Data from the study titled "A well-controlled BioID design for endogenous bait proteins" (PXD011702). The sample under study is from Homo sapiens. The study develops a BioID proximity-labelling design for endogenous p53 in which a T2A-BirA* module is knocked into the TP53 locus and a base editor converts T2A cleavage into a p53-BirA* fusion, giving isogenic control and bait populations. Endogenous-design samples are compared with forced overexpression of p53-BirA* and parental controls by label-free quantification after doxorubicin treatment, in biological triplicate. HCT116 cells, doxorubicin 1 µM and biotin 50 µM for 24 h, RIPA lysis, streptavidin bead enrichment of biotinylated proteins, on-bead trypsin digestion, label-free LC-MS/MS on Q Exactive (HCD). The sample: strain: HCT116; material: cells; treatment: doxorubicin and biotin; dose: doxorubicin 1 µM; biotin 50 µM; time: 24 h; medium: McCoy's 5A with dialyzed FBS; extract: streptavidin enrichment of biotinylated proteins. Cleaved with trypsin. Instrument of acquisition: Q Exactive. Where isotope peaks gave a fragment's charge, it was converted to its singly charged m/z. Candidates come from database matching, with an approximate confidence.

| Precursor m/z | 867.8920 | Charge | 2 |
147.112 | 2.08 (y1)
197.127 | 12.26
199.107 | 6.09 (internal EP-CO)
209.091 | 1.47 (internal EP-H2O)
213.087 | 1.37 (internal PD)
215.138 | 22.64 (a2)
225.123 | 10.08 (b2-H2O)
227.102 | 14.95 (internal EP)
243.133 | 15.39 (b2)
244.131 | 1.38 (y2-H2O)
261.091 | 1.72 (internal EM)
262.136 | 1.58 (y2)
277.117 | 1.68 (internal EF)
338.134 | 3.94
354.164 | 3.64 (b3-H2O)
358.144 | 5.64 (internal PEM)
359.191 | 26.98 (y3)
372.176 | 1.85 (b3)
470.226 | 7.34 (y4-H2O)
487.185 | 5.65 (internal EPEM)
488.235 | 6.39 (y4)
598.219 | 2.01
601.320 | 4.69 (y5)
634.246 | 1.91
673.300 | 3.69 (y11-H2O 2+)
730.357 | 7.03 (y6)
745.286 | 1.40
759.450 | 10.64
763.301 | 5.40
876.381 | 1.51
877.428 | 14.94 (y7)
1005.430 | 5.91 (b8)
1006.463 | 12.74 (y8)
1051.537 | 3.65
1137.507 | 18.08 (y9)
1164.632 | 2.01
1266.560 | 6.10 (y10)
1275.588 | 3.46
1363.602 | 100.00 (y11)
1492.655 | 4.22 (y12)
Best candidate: ELEPEMEFEIEPDK
Confidence in the match: 0.99
Lower-ranked matches: none
Modified residues: none
Formula: C76H115N15O29S
Theoretical neutral mass: 1733.7706 Da
Error: -0.7 ppm
Intensity explained: 87%
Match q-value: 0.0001
Protein: Pinin (PNN, Q9H307)
Species: Homo sapiens
Residues the ladder does not order: E1-L2